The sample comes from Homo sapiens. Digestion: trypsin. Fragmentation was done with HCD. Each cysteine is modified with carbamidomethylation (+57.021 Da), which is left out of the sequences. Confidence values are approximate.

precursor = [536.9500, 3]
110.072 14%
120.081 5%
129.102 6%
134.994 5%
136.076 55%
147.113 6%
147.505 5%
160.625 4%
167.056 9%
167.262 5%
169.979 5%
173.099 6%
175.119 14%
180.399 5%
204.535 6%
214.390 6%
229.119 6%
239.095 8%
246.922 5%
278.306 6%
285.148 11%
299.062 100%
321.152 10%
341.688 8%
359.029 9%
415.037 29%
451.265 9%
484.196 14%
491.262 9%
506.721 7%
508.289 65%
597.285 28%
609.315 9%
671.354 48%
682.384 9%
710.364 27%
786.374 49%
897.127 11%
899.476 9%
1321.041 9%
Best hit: MTHNLLLN(+0.98)YGLYR (likely, 75%); else MTHNLLLNYGLYR at M+1 (long shot, 15%)
Marked peaks for the leading candidate: 175.119 = y1, 451.265 = y3, 508.289 = y4, 671.354 = y5, 786.374 = y6, 899.476 = y7, 484.196 = b4, 597.285 = b5, 710.364 = b6, 321.152 = y2-NH3, 491.262 = y4-NH3, 229.119 = LN(+0.98) internal, 110.072 = immonium H, 136.076 = immonium Y